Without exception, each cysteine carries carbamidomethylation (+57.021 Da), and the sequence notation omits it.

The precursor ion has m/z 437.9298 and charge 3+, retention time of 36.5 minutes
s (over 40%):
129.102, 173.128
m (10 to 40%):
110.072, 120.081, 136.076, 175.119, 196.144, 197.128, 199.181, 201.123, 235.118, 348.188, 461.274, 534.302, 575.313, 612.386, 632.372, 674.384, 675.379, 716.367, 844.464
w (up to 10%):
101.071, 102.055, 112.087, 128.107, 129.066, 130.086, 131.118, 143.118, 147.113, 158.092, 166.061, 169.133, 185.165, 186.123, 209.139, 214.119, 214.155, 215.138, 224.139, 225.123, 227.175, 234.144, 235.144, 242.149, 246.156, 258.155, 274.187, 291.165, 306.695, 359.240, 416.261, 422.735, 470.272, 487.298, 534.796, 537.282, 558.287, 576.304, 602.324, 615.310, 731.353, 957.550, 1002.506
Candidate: LIQLKNDQLAR
Probability: 99%
Mods: none | Formula: C57H102N18O17 | Calculated monoisotopic mass: 1310.7670 Da | Precursor error: +0.4 ppm | Share of listed intensity explained: 26% | Residues whose order the peaks leave open: none
What each peak is: 199.18: a2, 716.37: y6, 175.12: y1, 844.46: y7, 534.30: y9-H2O++, 487.30: y4, 246.16: y2, 534.80: y9-NH3++, 422.74: y7++, 101.07: Imm-Q, 359.24: y3, 602.32: y5, 158.09: y1-NH3, 957.55: y8, 470.27: y4-NH3, 112.09: Imm-R-NH3, 227.18: b2

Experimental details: Protein cleavage by trypsin. Instrument: Q Exactive; fragmentation: HCD.